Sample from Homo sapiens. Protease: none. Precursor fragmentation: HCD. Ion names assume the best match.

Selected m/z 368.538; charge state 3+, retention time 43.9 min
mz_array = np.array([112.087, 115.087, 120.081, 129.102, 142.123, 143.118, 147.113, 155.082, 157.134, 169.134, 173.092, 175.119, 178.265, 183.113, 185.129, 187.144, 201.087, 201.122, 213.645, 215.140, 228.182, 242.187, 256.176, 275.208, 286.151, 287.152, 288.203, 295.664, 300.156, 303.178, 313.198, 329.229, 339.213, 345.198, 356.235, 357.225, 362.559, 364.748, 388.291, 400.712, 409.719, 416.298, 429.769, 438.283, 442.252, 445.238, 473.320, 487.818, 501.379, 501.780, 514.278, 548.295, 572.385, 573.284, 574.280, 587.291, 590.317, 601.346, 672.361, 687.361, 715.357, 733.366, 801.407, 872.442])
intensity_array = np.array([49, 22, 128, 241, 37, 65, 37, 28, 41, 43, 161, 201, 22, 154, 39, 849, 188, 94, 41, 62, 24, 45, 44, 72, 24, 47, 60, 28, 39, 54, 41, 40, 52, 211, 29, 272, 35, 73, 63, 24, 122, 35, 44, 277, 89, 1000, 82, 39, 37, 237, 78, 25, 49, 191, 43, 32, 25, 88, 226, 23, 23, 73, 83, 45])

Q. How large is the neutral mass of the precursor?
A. 1102.592 Da, calculated as (m/z − 1.00728) × 3.

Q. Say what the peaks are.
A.
  175.12 y1 +R
  303.18 y2 +Q
  590.32 y4 +MR
  295.66 y4 2+
  345.20 y5 2+ +V
  409.72 y6 2+ +E
  445.24 y7 2+ +A
  501.78 y8 2+ +L
  215.14 b2 +TL
  286.15 y2-NH3
  442.25 y3-NH3
  287.15 y4-NH3 2+
  672.36 y5-NH3
  801.41 y6-NH3
  400.71 y6-H2O 2+
  872.44 y7-NH3
  187.14 a2
  157.13 internal LA-CO
  173.09 internal AE-CO
  185.13 internal LA
  201.09 internal AE
  300.16 internal AEV
  112.09 imm R-NH3

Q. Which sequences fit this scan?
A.
#1 TLAEVMRQR (0.99)